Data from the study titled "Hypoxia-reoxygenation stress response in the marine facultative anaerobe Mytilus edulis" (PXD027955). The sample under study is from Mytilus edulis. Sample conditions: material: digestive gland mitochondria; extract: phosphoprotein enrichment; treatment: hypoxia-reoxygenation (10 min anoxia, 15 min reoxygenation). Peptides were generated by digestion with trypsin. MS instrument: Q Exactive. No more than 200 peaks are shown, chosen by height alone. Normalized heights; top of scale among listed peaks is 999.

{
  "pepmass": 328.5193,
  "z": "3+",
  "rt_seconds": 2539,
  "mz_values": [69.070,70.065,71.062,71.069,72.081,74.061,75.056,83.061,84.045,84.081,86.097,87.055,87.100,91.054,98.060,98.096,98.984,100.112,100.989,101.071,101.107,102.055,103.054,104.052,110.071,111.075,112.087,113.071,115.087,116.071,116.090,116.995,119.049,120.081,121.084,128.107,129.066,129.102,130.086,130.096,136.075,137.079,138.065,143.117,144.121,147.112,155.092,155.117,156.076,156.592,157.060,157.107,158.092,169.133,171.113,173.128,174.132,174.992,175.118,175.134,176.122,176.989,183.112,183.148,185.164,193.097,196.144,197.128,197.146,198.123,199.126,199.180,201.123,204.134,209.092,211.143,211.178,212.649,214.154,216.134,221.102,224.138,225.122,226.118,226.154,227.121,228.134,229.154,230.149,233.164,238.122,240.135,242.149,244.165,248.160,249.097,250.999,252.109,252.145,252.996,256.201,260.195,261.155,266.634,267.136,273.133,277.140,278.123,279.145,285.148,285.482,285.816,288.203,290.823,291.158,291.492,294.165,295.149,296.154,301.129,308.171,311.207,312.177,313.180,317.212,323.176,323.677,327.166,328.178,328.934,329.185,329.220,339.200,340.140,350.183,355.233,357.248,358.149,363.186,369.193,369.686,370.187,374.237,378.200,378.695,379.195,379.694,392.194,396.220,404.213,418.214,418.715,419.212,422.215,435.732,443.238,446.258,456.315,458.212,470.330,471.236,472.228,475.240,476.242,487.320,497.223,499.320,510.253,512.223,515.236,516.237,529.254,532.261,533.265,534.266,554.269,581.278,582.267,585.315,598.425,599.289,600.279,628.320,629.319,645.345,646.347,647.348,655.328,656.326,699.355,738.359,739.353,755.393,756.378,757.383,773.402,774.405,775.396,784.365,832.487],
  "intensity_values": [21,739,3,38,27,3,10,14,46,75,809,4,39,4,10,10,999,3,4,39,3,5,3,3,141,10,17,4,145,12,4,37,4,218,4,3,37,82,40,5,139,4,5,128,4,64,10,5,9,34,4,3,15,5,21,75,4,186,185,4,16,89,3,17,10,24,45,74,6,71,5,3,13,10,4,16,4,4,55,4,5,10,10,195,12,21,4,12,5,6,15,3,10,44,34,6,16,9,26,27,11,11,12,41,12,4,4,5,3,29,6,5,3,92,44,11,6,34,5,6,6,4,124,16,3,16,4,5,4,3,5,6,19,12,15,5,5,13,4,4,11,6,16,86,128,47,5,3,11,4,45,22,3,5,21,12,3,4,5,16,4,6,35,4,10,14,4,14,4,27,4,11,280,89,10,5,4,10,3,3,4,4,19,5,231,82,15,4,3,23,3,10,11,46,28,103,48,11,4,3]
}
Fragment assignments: 175.12: y1, 312.18: y2, 156.59: y2++, 475.24: y3, 238.12: y3++, 532.26: y4, 266.63: y4++, 645.35: y5, 323.18: y5++, 773.40: y6, 435.73: y7++, 290.82: y7+++, 211.14: b2, 339.20: b3, 157.11: y1-H2O, 158.09: y1-NH3, 294.17: y2-H2O, 295.15: y2-NH3, 458.21: y3-NH3, 515.24: y4-NH3, 628.32: y5-NH3, 756.38: y6-NH3, 378.70: y6-NH3++, 183.15: a2, 311.21: a3, 143.12: internal-IG-CO, 171.11: internal-IG, 198.12: internal-PQ-CO, 214.15: internal-QI-CO, 226.12: internal-PQ, 242.15: internal-QI, 273.13: internal-YH-CO, 301.13: internal-YH, 358.15: internal-GYH, 396.22: internal-PQIG, 471.24: internal-IGYH, 70.07: P immonium, 84.05: Q-NH3 immonium, 86.10: L/I immonium, 101.07: Q immonium, 110.07: H immonium, 112.09: R-NH3 immonium, 136.08: Y immonium, 71.07: P immonium 13C, 87.10: L/I immonium 13C, 111.08: H immonium 13C, 137.08: Y immonium 13C, 144.12: internal-IG-CO 13C, 176.12: y1 13C, 199.13: internal-PQ-CO 13C, 227.12: internal-PQ 13C, 267.14: y4++ 13C, 291.16: y7+++ 13C, 291.49: y7+++ 13C2, 296.15: y2-NH3 13C, 313.18: y2 13C, 323.68: y5++ 13C, 379.20: y6-NH3++ 13C, 379.69: y6-NH3++ 13C2, 476.24: y3 13C, 516.24: y4-NH3 13C, 533.27: y4 13C, 534.27: y4 13C2, 629.32: y5-NH3 13C, 646.35: y5 13C, 647.35: y5 13C2, 757.38: y6-NH3 13C, 774.41: y6 13C
Putative peptide: LPQIGYHR
Match confidence: 99%
Modified residues: none
Bond coverage: 7 of 7
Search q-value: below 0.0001
Measured neutral mass: 982.536 Da
Residues the ladder does not order: none